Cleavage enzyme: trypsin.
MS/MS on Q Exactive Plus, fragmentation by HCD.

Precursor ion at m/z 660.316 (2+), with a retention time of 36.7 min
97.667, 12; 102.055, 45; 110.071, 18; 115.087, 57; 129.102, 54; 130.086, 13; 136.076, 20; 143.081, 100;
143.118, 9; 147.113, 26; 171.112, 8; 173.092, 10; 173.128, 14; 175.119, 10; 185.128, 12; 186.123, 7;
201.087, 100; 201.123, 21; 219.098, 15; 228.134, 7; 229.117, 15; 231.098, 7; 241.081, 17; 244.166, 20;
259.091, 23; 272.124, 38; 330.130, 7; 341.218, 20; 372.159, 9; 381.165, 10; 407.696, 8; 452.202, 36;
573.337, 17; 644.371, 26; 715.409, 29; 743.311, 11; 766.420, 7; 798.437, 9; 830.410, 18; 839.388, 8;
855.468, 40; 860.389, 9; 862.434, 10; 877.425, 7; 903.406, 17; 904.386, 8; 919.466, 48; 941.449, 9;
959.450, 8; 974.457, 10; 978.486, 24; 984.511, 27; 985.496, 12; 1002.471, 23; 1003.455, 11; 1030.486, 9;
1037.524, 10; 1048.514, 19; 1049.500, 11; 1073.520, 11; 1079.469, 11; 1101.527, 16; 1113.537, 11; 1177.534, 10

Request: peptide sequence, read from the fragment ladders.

The precursor m/z of 660.316 at charge 2+ translates to a neutral mass of 1318.617 Da.

The y ladder begins at 19.018 (water plus a proton) and is read from the C-terminus:
y2 219.098: +200.080 = possibly A + E
y? 573.337: +354.239 = a gap that this step does not resolve
y? 644.371: +71.034 = A
y? 715.409: +71.038 = A
y? 862.434: +147.025 = M(+15.99)
y? 919.466: +57.032 = G
y? 1048.514: +129.048 = E
Interval from the last y ion to the full peptide (MH+): 271.11 = possibly D + R

In the b series, reading runs from the N-terminus and begins at a proton (1.007):
b2 143.081: +142.074 = a gap consistent with A + A
b3 272.124: +129.043 = E
b? 903.406: +631.282 = a gap that this step does not resolve
b? 1002.471: +99.065 = V
b? 1101.527: +99.056 = V
From the last b ion to the whole peptide (MH+ - H2O): 200.09 = possibly A + E

Given the precursor mass, the b ion at 903.406 and the y ion at 573.337 break bonds that are 156.11 apart: R

Reading, N- to C-terminus: {142.074}EEGM[+15.9949]AARVV{200.080} (unresolved stretches are given as masses).

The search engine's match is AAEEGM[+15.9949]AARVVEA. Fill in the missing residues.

142.074 Da is AA, whose residues add up to 142.074.
200.080 Da is EA, whose residues add up to 200.080.
Total: 1318.619 Da calculated, 1318.617 Da from the precursor.

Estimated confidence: 99%
Explained peaks:
- imm(E), 102.055
- a2, 115.087
- b2, 143.081
- y2-18, 201.087
- internal VE-28, 201.123
- y2, 219.098
- internal VE, 229.117
- internal EE-28, 231.098
- internal EE-18, 241.081
- internal EE, 259.091
- b3, 272.124
- internal AEE, 330.130
- b9^2, 452.202
- y5, 573.337
- y6, 644.371
- y7, 715.409
- y9-64, 855.468
- y8, 862.434
- b9, 903.406
- y9, 919.466
- y10-64, 984.511
- b10, 1002.471
- y10-18, 1030.486
- y10, 1048.514
- b11, 1101.527
- y11, 1177.534